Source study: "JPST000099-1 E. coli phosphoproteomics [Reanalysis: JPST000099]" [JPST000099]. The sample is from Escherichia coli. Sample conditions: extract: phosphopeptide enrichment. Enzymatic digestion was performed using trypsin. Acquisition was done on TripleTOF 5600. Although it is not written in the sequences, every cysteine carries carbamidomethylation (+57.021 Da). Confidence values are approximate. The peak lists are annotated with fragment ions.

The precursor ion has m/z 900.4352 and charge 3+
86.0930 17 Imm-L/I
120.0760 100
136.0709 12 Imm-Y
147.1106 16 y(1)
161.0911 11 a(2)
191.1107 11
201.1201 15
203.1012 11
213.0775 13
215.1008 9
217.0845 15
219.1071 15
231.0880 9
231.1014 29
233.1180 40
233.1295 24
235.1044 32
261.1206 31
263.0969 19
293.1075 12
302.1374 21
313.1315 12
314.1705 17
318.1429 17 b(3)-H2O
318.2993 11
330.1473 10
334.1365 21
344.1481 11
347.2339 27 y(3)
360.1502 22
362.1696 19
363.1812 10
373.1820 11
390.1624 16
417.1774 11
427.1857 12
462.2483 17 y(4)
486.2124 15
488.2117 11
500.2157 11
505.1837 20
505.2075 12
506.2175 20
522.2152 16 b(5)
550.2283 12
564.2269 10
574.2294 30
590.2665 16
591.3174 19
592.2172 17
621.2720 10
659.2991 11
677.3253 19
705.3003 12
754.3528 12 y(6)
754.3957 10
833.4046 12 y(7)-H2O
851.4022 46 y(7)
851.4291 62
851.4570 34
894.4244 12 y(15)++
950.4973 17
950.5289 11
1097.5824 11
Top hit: TSFADFATAFTEVVDFVPYEDSLK
Estimated confidence: 0.90
Calculated mass: 2698.2690 Da
Explained intensity: 18%
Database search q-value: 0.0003
Source protein: DNA polymerase III subunit chi (holC, P28905)
Position in protein: 101-124
Species: Escherichia coli
Observed mass: 2698.284 Da
Order taken from the database: T1-D5, F6-A9, F10-V17, Y19-E20, S22-L23